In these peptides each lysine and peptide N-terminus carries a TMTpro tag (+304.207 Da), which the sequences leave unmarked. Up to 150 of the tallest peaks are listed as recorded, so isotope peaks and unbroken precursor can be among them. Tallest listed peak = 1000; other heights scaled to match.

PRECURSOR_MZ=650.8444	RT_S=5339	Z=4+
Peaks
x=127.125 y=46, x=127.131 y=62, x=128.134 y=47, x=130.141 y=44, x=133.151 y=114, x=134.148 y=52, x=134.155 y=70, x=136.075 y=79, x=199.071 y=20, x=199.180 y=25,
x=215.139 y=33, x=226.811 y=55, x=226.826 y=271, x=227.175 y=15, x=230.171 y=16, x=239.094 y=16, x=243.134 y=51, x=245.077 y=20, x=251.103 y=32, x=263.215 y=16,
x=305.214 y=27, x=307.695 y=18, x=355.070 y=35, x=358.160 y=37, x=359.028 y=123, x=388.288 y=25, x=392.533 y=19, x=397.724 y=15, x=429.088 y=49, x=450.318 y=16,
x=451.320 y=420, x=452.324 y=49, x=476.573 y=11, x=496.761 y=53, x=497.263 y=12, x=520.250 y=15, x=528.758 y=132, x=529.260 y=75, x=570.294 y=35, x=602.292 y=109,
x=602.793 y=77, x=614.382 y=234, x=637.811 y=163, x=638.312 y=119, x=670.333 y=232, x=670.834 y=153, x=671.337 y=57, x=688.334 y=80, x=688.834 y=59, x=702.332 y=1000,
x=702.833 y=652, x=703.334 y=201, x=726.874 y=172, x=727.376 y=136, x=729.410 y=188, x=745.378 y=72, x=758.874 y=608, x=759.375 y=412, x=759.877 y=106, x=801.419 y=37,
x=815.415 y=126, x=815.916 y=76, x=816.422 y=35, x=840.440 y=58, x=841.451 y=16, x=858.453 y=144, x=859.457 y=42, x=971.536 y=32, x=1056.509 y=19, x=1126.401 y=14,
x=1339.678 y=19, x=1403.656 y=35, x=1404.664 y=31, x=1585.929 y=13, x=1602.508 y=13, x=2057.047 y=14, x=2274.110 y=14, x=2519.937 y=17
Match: RGFEM(+15.99)DFAELLLEDYK
Match confidence: almost certain, 99%
Calculated monoisotopic mass: 2599.3489 Da | Precursor mass error: -0.2 ppm | Share of listed intensity explained: 76% | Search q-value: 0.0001 | Order taken from the database: R1-E4, M5-D6
Assignments:
- 127.125: reporter ion
- 127.131: reporter ion
- 128.134: reporter ion
- 130.141: reporter ion
- 133.151: reporter ion
- 134.148: reporter ion
- 134.155: reporter ion
- 136.075: immonium Y
- 199.180: internal LL-CO
- 215.139: internal EL-CO
- 227.175: internal LL
- 243.134: internal EL
- 245.077: internal ED
- 305.214: intact tag
- 307.695: y2^2+
- 358.160: internal LED
- 397.724: b4^2+
- 451.320: y1
- 452.324: y1 M+1
- 520.250: b6-NH3^2+
- 528.758: b6^2+
- 529.260: b6^2+ M+1
- 602.292: b7^2+
- 602.793: b7^2+ M+1
- 614.382: y2
- 637.811: b8^2+
- 638.312: b8^2+ M+1
- 702.332: b9^2+
- 702.833: b9^2+ M+1
- 703.334: b9^2+ M+2
- 729.410: y3
- 758.874: b10^2+
- 759.375: b10^2+ M+1
- 759.877: b10^2+ M+2
- 815.415: b11^2+
- 815.916: b11^2+ M+1
- 816.422: b11^2+ M+2
- 840.440: y4-H2O
- 841.451: y4-H2O M+1
- 858.453: y4
- 859.457: y4 M+1
- 971.536: y5
- 1056.509: b6
- 1403.656: b9
- 1404.664: b9 M+1

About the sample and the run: Cleaved with trypsin. The peptides were measured on Orbitrap Fusion Lumos.